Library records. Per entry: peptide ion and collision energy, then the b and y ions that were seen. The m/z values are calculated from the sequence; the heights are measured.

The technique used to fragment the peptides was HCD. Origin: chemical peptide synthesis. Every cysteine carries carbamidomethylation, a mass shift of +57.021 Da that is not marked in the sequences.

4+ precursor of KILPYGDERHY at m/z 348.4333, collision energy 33
182.081 60 y(1)
242.186 29 b(2)
302.646 49 y(4)(2+)
319.140 28 y(2)
355.270 56 b(3)
360.159 14 y(5)(2+)
388.670 74 y(6)(2+)
452.323 11 b(4)
470.201 25 y(7)(2+)
475.241 27 y(3)
604.284 98 y(4)
719.311 18 y(5)
776.332 100 y(6)
939.396 35 y(7)

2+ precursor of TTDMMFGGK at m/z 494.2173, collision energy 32
147.113 30 y(1)
203.103 36 b(2)
204.134 15 y(2)
261.156 52 y(3)
318.130 15 b(3)
408.224 59 y(4)
443.694 2 y(8)(2+)
449.170 1 b(4)
539.265 37 y(5)
670.305 42 y(6)
785.332 100 y(7)
886.380 21 y(8)

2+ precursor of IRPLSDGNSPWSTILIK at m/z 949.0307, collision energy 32
147.113 66 y(1)
260.197 67 y(2)
270.192 53 b(2)
373.281 62 y(3)
470.746 10 b(9)(2+)
480.329 10 b(4)
486.365 23 y(4)
519.272 36 b(10)(2+)
567.361 5 b(5)
587.413 13 y(5)
612.312 65 b(11)(2+)
655.828 23 b(12)(2+)
674.445 12 y(6)
682.388 82 b(6)
706.352 45 b(13)(2+)
739.410 5 b(7)
762.894 36 b(14)(2+)
814.438 5 y(15)(2+)
819.436 26 b(15)(2+)
853.453 17 b(8)
875.978 7 b(16)(2+)
940.485 100 b(9)
957.577 11 y(8)
1215.673 22 y(11)
1223.617 36 b(11)
1310.649 16 b(12)
1411.696 36 b(13)
1417.732 5 y(13)
1524.781 44 b(14)
1627.869 21 y(15)
1637.865 56 b(15)
1750.949 16 b(16)

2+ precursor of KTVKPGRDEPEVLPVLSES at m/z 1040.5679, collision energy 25
329.218 8 b(3)
457.313 35 b(4)
631.330 70 y(6)
725.407 29 b(13)(2+)
744.414 12 y(7)
823.467 56 b(15)(2+)
880.009 69 b(16)(2+)
882.516 12 b(8)
923.525 35 b(17)(2+)
976.520 21 y(18)(2+)
988.047 100 b(18)(2+)
1011.558 13 b(9)
1336.722 11 b(12)
1449.806 28 b(13)